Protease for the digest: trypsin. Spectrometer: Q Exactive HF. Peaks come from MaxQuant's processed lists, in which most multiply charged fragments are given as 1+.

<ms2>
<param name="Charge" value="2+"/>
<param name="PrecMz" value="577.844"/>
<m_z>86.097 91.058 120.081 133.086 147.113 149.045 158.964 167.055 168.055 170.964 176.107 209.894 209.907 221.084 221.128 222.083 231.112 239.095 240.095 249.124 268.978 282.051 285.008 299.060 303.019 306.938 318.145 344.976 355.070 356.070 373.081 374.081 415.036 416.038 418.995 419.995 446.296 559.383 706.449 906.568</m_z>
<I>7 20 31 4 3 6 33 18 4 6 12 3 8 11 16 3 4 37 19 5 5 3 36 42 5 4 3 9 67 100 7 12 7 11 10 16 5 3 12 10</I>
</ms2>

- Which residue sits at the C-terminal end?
  K = lysine.

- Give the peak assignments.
  m/z 147.113: y1 +K
m/z 446.296: y4 +SVL
m/z 559.383: y5 +L
m/z 706.449: y6 +F
m/z 906.568: y8 +SL
m/z 249.124: b2 +FT
m/z 231.112: b2-H2O
m/z 318.145: b3-H2O
m/z 221.128: a2
m/z 86.097: imm. L/I
m/z 120.081: imm. F

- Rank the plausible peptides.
  FTSLFLSVLK (99%)

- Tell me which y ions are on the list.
  y1, y4, y5, y6 and y8.